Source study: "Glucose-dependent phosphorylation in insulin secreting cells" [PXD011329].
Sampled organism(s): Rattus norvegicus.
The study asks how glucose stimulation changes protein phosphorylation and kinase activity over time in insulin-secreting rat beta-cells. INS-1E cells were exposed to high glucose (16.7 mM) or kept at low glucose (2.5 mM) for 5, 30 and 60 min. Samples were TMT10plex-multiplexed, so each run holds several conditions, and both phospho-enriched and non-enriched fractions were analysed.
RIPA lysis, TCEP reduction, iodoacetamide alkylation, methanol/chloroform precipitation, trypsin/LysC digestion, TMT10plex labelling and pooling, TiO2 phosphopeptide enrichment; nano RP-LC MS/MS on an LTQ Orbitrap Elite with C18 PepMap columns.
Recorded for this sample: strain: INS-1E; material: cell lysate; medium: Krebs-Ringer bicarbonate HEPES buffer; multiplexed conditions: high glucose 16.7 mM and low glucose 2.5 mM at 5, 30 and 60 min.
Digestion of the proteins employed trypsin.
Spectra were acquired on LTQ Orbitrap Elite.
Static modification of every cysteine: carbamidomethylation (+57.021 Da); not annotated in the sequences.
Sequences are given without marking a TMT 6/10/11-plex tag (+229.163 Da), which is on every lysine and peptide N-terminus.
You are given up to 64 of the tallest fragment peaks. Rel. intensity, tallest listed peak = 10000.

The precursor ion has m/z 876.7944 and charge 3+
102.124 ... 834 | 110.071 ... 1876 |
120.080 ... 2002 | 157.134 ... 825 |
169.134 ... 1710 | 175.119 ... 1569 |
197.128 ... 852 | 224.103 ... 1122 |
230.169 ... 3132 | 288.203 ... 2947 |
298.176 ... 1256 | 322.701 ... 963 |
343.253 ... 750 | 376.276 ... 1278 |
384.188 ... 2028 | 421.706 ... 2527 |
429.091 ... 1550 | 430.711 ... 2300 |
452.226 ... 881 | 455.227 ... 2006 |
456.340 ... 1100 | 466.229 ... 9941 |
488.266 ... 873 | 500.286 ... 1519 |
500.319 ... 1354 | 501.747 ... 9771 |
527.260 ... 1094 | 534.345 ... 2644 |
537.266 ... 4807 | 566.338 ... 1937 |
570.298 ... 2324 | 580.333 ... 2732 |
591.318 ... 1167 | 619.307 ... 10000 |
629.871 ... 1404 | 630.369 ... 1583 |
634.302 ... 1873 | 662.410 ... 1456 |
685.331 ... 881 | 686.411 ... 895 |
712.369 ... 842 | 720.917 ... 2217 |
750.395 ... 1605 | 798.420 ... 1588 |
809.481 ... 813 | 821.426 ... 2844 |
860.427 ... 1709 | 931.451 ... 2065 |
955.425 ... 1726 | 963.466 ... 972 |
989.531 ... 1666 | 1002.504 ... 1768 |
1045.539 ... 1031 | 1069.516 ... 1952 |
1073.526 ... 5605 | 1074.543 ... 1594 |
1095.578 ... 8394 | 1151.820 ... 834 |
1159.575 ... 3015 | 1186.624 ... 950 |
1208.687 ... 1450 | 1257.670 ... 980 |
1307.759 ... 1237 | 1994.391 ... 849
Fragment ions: 175.119 (y1), 230.169 (whole tag), 298.176 (internal PVT), 384.188 (internal PSGAA), 455.227 (internal PSGAAA), 488.266 (b3), 570.298 (y5-CH4SO), 591.318 (a4), 619.307 (b4), 634.302 (y5), 685.331 (y6-CH4SO), 860.427 (b7), 931.451 (b8), 963.466 (y8), 1002.504 (b9), 1045.539 (a10), 1073.526 (b10), 1095.578 (y10-CH4SO), 1159.575 (y10), 1186.624 (b11), 1257.670 (b12)
Likeliest peptide: NSGMPSGAAAIAVLPVTLDTPM[+15.9949]NR
How sure: almost certain
Formula: C109[13C]4H191N30[15N]O36S2
Theoretical neutral mass: 2627.3614 Da
Error: -0.0 ppm
Intensity explained: 38%
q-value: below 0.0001
Neutral mass: 2627.361 Da
Residues whose order the peaks leave open: N1-G3, P5-G7, V13-L14, P15-V16, T17-D19, T20-N23